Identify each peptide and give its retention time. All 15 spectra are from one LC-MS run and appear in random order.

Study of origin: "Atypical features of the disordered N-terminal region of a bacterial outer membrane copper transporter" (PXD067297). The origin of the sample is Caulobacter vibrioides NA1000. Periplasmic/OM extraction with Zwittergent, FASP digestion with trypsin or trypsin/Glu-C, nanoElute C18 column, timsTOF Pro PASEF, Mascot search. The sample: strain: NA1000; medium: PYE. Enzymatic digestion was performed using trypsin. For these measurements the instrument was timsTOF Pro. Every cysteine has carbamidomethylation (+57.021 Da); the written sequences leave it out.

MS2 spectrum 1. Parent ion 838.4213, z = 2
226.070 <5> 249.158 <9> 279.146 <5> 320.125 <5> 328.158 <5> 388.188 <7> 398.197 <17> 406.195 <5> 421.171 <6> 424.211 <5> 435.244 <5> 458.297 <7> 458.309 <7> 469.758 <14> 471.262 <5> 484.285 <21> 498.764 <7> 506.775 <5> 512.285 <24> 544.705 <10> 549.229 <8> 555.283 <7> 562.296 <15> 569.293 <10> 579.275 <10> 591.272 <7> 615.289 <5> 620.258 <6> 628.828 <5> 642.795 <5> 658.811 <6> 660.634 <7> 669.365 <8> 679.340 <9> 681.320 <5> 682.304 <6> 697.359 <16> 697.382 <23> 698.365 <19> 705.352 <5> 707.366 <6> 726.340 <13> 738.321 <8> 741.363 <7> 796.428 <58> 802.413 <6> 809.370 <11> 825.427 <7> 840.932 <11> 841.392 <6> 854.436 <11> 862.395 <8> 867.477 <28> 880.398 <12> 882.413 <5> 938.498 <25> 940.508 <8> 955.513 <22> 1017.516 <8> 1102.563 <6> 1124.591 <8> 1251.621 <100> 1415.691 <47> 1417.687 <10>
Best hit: AGAAGALGGAVAAGQEYIE, 99%
Explained peaks: 328.158 b5, 406.195 y3-18, 421.171 internal-QEY, 424.211 y3, 484.285 a7, 512.285 b7, 569.293 b8, 669.365 a10, 679.340 b10-18, 681.320 y5, 697.359 b10, 738.321 y6, 796.428 b11, 809.370 y7, 862.395 y8-18, 867.477 b12, 880.398 y8, 938.498 b13, 1415.691 b17
RT (min): 40.1

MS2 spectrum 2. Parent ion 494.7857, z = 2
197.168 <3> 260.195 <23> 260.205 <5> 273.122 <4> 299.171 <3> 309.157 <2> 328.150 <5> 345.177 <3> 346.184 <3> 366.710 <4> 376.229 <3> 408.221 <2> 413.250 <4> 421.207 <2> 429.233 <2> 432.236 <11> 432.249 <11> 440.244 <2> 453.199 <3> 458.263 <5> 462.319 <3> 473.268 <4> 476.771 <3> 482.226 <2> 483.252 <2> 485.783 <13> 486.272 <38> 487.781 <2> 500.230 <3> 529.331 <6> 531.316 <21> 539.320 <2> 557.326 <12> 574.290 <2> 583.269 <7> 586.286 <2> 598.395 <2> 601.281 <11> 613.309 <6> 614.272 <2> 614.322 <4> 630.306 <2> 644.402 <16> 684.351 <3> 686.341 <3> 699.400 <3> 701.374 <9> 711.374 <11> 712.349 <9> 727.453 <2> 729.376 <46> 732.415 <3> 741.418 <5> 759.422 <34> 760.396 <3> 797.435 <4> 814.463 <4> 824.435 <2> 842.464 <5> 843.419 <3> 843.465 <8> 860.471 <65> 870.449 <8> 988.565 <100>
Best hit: KTDLVGDLK, 99%
Explained peaks: 260.195 y2, 299.171 b6-17^2, 328.150 b3-17, 345.177 b3, 429.233 internal-TDLV, 432.249 y4, 440.244 b4-18, 458.263 b4, 485.783 prec-18^2, 486.272 prec-17^2, 529.331 a5, 531.316 y5, 539.320 b5-18, 557.326 b5, 644.402 y6, 711.374 b7-18, 712.349 b7-17, 729.376 b7, 741.418 y7-18, 759.422 y7, 814.463 a8, 842.464 b8, 860.471 y8, 988.565 prec
RT (min): 22.9

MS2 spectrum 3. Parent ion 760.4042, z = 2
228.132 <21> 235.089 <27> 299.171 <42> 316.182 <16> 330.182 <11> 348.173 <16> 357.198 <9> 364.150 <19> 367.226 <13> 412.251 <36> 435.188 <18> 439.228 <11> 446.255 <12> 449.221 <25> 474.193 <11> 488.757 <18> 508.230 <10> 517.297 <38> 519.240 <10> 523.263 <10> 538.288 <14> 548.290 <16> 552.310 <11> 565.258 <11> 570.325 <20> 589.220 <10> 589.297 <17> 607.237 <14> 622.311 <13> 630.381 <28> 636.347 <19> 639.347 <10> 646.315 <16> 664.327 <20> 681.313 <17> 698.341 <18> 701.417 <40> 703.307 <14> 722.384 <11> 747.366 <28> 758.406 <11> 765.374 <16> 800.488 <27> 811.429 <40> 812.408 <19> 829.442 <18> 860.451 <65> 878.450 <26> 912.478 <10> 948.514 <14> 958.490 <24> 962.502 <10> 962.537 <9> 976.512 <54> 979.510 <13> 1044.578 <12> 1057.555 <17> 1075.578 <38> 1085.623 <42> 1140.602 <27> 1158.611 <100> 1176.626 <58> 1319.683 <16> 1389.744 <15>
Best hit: EAYAGDIVALAGLKE, 99%
Explained peaks: 364.150 b3, 435.188 b4, 446.255 y4, 474.193 b5-18, 517.297 y5, 570.325 y12-17^2, 589.220 b6-18, 607.237 b6, 630.381 y6, 701.417 y7, 800.488 y8, 1085.623 y11
RT (min): 47.3

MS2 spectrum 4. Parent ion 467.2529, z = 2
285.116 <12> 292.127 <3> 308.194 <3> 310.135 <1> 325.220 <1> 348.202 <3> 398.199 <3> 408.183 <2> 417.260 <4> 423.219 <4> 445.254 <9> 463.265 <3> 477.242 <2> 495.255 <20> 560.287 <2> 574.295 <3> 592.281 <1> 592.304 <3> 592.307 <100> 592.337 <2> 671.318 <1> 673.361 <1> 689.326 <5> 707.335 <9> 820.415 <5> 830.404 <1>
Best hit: LLDPPLHE, 99%
Explained peaks: 285.116 y2, 308.194 internal-PPL, 348.202 internal-PLH, 398.199 y3, 423.219 internal-LDPP, 445.254 internal-PPLH, 477.242 y4-18, 495.255 y4, 574.295 y5-18, 592.307 y5, 689.326 y6-18, 707.335 y6, 820.415 y7
RT (min): 29.5

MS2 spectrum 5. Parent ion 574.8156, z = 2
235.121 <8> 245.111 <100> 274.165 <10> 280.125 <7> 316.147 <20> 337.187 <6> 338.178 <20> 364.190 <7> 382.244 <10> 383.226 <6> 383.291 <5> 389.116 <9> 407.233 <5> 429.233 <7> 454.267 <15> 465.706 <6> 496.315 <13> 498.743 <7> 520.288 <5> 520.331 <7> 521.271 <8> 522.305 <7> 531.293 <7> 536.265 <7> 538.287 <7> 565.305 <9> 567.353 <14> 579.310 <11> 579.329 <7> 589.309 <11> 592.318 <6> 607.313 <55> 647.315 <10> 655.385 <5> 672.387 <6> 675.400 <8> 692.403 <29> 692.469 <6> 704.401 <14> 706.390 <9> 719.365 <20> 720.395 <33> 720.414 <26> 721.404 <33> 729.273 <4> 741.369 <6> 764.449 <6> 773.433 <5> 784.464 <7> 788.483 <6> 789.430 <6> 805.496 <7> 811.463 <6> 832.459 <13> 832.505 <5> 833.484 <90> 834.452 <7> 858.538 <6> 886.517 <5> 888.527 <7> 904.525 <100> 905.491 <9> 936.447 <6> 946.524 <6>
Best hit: SIHPTAIIAPE, 99%
Explained peaks: 245.111 y2, 316.147 y3, 338.178 b3, 383.226 internal-PTAI, 429.233 y4, 522.305 y10-18^2, 531.293 y10^2, 589.309 b6-18, 607.313 b6, 692.403 a7, 720.395 b7, 811.463 y8, 833.484 b8, 886.517 b9-18, 904.525 b9
RT (min): 31.1

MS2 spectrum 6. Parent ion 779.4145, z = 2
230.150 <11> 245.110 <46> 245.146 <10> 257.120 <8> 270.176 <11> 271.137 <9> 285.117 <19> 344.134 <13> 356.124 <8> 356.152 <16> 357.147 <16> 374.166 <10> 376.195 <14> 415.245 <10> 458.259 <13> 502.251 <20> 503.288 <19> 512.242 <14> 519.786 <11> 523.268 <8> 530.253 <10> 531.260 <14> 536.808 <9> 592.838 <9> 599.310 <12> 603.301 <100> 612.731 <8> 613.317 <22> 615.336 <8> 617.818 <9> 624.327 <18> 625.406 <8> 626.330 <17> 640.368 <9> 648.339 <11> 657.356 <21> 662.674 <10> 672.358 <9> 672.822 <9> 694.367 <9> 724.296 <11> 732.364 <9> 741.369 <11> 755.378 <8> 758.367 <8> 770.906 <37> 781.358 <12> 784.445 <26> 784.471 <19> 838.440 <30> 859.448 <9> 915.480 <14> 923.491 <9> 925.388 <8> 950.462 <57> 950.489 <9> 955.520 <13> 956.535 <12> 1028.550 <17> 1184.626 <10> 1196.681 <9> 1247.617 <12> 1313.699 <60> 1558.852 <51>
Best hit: NTSAGVINVVTKEPE, 90%
Explained peaks: 230.150 internal-TK, 245.110 y2, 285.117 b3-18, 356.152 b4-18, 357.147 b4-17, 374.166 b4, 458.259 internal-VTKE, 502.251 y4, 512.242 b6-18, 530.253 b6, 592.838 b12^2, 603.301 y5, 648.339 b13-18^2, 657.356 b13^2, 770.906 prec-17^2, 838.440 b9-18, 915.480 y8, 955.520 b10, 1028.550 y9, 1313.699 b13
RT (min): 29.6

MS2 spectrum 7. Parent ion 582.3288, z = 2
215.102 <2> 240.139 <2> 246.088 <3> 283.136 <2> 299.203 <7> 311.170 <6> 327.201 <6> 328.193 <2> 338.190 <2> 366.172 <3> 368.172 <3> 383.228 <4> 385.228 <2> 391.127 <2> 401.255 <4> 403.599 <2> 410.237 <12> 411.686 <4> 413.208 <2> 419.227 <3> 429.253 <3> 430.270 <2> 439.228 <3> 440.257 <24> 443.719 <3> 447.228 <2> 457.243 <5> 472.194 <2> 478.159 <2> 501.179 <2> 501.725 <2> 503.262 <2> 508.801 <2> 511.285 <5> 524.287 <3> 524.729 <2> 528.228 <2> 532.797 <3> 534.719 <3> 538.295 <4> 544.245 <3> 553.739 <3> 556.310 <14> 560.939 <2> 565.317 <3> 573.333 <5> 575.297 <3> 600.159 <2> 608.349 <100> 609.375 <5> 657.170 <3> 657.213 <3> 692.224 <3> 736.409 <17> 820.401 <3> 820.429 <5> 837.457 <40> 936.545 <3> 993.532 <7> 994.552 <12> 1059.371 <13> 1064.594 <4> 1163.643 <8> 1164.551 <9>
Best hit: VAGVTQPAPAPR, 99%
Explained peaks: 327.201 b4, 410.237 b5-18, 419.227 y8^2, 440.257 y4, 524.287 y11-17^2, 532.797 y11^2, 538.295 b6-18, 556.310 b6, 573.333 prec-18^2, 608.349 y6, 736.409 y7, 820.429 y8-17, 837.457 y8, 993.532 y10, 1064.594 y11, 1163.643 prec
RT (min): 19.5

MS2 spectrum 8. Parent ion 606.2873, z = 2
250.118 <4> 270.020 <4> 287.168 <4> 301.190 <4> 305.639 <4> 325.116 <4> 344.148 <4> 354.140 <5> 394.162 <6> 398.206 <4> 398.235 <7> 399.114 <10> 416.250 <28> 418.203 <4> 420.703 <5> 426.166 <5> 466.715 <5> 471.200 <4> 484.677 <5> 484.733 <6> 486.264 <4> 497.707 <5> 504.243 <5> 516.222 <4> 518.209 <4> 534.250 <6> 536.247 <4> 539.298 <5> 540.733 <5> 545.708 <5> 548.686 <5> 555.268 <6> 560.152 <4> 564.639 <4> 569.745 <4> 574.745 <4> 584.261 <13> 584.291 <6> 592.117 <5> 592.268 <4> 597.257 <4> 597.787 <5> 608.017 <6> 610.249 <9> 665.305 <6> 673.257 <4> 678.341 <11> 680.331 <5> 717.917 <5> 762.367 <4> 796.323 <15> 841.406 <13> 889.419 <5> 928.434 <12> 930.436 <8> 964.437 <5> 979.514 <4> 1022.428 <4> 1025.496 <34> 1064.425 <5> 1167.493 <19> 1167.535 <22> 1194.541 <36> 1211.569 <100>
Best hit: WPSYFDPATK, 99%
Explained peaks: 301.190 y3-18, 398.235 y4-18, 416.250 y4, 426.166 internal-YFD, 504.243 y9-18^2, 516.222 b4-18, 597.787 prec-17^2, 610.249 internal-PSYFD, 678.341 y6, 796.323 b6, 841.406 y7, 928.434 y8, 964.437 b8, 1025.496 y9, 1211.569 prec
RT (min): 36.8

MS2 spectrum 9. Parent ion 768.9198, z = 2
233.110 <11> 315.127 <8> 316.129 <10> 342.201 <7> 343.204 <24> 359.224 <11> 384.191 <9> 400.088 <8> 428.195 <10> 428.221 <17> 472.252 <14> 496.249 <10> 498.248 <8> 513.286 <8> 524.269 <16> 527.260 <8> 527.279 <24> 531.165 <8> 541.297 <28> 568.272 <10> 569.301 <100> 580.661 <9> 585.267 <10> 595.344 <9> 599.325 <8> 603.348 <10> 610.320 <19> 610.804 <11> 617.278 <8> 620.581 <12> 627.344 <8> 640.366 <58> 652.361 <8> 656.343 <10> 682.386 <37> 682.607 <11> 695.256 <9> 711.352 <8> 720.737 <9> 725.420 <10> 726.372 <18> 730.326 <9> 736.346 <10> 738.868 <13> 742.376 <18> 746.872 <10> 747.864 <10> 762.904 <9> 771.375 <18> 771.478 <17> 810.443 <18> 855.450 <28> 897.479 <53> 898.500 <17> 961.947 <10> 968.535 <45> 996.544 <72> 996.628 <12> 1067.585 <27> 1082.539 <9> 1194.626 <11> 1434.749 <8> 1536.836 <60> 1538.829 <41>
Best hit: LLDQAVSQLPEPAR, 99%
Explained peaks: 315.127 internal-DQA, 342.201 b3, 343.204 y3, 472.252 y4, 524.269 b5-17, 541.297 b5, 569.301 y5, 640.366 b6, 682.386 y6, 810.443 y7, 855.450 b8, 897.479 y8, 968.535 b9, 996.544 y9, 1067.585 y10, 1194.626 b11, 1536.836 prec
RT (min): 33.6

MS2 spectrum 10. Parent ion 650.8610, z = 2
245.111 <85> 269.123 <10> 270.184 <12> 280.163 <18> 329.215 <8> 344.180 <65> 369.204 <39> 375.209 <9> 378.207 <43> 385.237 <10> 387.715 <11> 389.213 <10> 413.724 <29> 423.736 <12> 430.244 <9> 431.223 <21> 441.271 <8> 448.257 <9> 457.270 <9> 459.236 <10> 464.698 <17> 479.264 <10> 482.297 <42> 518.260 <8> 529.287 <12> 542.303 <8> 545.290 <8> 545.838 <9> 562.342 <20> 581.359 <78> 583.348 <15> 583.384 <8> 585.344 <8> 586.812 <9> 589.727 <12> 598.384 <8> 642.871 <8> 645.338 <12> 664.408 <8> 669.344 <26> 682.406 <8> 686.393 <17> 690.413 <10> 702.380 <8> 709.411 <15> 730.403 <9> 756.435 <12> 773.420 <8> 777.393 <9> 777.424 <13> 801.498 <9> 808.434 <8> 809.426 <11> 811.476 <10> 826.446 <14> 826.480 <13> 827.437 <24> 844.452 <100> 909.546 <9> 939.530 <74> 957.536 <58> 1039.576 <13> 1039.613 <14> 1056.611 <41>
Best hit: QVFTPLSAIVPE, 99%
Explained peaks: 245.111 y2, 344.180 y3, 375.209 b3, 457.270 y4, 482.297 internal-PLSAI, 686.393 b6, 773.420 b7, 826.446 b8-18, 827.437 b8-17, 844.452 b8, 939.530 b9-18, 957.536 b9, 1039.576 b10-17, 1056.611 b10
RT (min): 56.5

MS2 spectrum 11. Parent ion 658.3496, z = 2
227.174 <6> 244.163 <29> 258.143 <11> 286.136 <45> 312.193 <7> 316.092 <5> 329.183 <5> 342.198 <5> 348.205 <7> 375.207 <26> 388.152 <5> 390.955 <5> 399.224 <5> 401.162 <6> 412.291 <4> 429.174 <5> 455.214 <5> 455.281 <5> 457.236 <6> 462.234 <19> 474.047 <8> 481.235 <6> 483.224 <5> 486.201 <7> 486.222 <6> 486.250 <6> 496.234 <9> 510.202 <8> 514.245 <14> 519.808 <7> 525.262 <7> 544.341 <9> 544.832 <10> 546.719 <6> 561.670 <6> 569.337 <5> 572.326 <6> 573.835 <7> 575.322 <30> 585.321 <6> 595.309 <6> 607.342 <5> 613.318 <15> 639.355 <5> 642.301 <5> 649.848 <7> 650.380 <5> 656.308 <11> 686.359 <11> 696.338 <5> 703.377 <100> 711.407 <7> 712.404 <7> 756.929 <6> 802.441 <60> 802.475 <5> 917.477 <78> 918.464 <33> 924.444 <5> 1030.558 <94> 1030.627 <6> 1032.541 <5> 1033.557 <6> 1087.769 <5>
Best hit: DGLLDVQLSMPK, 99%
Explained peaks: 227.174 internal-LL, 244.163 y2, 258.143 a3, 286.136 b3, 329.183 internal-QLS, 375.207 y3, 399.224 b4, 462.234 y4, 496.234 b5-18, 514.245 b5, 572.326 y10^2, 575.322 y5, 585.321 a6, 595.309 b6-18, 613.318 b6, 649.848 prec-17^2, 686.359 y6-17, 703.377 y6, 802.441 y7, 917.477 y8, 1030.558 y9
RT (min): 48.8

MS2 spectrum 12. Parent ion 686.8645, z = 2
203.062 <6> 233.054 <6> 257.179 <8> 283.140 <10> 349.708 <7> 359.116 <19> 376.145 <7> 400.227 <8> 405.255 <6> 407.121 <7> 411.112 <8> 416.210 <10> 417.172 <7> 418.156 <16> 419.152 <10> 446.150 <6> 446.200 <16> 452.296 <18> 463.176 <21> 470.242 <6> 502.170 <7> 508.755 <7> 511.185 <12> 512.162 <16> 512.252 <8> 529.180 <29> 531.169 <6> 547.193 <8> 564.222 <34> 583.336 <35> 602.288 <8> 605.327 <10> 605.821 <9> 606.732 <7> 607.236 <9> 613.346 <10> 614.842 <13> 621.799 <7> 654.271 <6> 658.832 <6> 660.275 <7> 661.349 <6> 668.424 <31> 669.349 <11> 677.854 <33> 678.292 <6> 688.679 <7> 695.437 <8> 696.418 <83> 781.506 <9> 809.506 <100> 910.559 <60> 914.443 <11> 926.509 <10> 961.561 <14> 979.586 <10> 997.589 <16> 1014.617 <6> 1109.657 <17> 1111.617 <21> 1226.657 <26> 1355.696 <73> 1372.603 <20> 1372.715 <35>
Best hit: VRPVMIITSNNE, 99%
Explained peaks: 359.116 y3-17, 376.145 y3, 405.255 b7^2, 416.210 internal-ITSN, 417.172 internal-TSNN, 446.150 y4-17, 452.296 b4, 463.176 y4, 547.193 y5-17, 564.222 y5, 583.336 b5, 660.275 y6-17, 668.424 a6, 677.854 prec-18^2, 696.418 b6, 781.506 a7, 809.506 b7, 910.559 b8, 997.589 b9, 1111.617 b10, 1372.715 prec
RT (min): 30.8

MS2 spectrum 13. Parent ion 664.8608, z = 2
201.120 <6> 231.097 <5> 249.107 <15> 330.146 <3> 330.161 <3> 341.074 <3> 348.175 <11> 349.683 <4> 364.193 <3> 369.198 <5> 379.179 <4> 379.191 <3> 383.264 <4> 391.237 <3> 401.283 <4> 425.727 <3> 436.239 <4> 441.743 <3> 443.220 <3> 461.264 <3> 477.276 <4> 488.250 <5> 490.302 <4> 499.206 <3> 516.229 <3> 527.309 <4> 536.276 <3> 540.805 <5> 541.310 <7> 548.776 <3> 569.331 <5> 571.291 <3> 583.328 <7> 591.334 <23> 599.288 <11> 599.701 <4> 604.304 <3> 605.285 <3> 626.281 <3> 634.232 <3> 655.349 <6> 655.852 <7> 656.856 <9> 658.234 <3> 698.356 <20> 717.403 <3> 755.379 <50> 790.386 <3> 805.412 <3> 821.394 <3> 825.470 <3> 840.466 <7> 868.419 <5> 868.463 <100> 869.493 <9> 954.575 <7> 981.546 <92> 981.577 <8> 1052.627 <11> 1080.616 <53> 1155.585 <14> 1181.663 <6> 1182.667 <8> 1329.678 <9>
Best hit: RAENQVGLIVTE, 99%
Explained peaks: 231.097 y2-18, 249.107 y2, 348.175 y3, 349.683 b6^2, 383.264 internal-VGLI, 425.727 b8-18^2, 461.264 y4, 540.805 b10^2, 571.291 a5, 591.334 b11^2, 599.288 b5, 655.852 prec-18^2, 698.356 b6, 755.379 b7, 840.466 a8, 868.463 b8, 981.546 b9, 1080.616 b10, 1155.585 y11-17, 1181.663 b11, 1182.667 b11+i
RT (min): 30.8

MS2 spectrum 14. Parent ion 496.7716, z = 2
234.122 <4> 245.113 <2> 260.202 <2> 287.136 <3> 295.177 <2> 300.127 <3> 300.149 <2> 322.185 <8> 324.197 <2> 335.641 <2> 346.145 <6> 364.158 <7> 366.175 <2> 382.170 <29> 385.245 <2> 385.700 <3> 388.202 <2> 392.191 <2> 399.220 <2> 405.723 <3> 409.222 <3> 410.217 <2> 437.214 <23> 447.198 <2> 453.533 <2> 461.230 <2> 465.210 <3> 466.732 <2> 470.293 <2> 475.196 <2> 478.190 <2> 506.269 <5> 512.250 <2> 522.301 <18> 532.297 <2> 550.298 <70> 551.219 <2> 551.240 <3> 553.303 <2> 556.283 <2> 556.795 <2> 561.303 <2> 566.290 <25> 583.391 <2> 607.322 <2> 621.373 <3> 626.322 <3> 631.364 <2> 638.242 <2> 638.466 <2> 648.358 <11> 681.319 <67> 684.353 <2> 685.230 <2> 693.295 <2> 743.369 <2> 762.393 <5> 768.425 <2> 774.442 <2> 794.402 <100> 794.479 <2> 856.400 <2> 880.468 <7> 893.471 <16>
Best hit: VVIDAIHPE, 99%
Explained peaks: 245.113 y2, 322.185 internal-AIH, 364.158 y3-18, 382.170 y3, 399.220 internal-VIDA, 437.214 internal-DAIH, 566.290 y5, 681.319 y6, 794.402 y7, 893.471 y8
RT (min): 28.7

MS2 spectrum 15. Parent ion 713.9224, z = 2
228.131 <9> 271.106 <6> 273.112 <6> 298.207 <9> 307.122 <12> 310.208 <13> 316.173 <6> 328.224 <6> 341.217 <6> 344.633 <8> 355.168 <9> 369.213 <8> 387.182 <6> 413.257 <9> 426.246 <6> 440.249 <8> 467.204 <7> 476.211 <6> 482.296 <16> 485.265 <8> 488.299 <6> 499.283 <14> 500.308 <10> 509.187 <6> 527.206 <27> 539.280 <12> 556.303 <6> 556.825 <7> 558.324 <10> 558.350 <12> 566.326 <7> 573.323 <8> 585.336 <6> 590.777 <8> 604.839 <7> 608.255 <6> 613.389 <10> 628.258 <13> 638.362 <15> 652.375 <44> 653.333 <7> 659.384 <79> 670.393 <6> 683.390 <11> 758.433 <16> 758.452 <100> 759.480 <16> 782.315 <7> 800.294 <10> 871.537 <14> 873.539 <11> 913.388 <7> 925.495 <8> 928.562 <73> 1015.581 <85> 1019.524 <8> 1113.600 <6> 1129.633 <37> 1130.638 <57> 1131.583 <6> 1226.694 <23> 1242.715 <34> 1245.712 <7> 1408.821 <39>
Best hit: AIINSGLVTAQALR, 99%
Explained peaks: 298.207 b3, 341.217 internal-IIN, 499.283 b5, 539.280 b6-17, 556.303 b6, 652.375 b7-17, 659.384 y6, 758.452 y7, 871.537 y8, 928.562 y9, 1015.581 y10, 1129.633 y11, 1242.715 y12
RT (min): 39.1